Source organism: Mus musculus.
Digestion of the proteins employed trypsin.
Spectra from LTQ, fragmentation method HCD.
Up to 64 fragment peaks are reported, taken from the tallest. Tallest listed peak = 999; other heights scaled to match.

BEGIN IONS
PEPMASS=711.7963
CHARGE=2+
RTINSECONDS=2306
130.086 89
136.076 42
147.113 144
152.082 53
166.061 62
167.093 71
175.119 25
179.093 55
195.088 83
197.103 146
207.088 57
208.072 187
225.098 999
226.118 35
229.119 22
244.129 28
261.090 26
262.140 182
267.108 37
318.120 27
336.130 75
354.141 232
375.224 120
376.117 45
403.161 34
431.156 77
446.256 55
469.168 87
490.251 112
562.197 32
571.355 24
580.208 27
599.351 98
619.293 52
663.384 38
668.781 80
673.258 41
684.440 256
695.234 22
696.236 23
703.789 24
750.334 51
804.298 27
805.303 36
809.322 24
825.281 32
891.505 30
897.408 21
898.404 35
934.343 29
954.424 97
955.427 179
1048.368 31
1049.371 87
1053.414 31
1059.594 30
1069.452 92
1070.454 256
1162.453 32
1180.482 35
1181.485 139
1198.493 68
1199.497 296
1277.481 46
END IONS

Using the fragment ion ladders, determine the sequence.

With a charge of 2+, the precursor at m/z 711.7963 amounts to 1421.578 Da as a neutral molecule.

Reading from the C-terminal end, the y series starts at water plus a proton (19.018):
y1 147.113: +128.095 = K
y2 262.140: +115.027 = D
y3 375.224: +113.084 = L/I
y4 490.251: +115.027 = D
y5 619.293: +129.042 = E
y6 750.334: +131.041 = M
y7 897.408: +147.074 = F
y8 954.424: +57.016 = G
y9 1069.452: +115.028 = perhaps D
y10 1198.493: +129.041 = E
Going from the last y ion to the whole peptide (MH+): 224.09 = tentatively H + S, order unknown

b series, read from the N-terminus, starting from a proton (1.007):
b2 225.098: +224.091 = tentatively H + S, order unknown
b3 354.141: +129.043 = E
b4 469.168: +115.027 = perhaps D
b6 673.258: +204.090 = tentatively F + G, order unknown
b7 804.298: +131.040 = M
b9 1048.368: +244.070 = tentatively D + E, or M(+15.99) + P, order unknown
Taking water and the last b ion from MH+ leaves 356.21 = a gap that this step does not resolve

These steps get as far as <gap 224.091>E<gap 115.027>GFMEDLDK, leaving the gaps open. Any L could be I.

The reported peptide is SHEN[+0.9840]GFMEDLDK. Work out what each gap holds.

SH accounts for the 224.091 gap (calc. 224.091).
N[+0.9840] accounts for the 115.027 gap (calc. 115.027).
Its calculated mass is 1421.577 Da, and the precursor gives 1421.578.

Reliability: 0.99
Explained peaks: 130.09 y1-NH3+, 147.11 y1+, 197.10 a2+, 207.09 b2-H2O+, 225.10 b2+, 229.12 internal DL, 244.13 y2-H2O+, 261.09 internal ME, 262.14 y2+, 267.11 internal HE, 336.13 b3-H2O+, 354.14 b3+, 375.22 y3+, 376.12 internal MED, 469.17 b4+, 490.25 y4+, 619.29 y5+, 673.26 b6+, 750.33 y6+, 804.30 b7+, 897.41 y7+, 954.42 y8+, 1048.37 b9+, 1069.45 y9+, 1180.48 y10-H2O+, 1198.49 y10+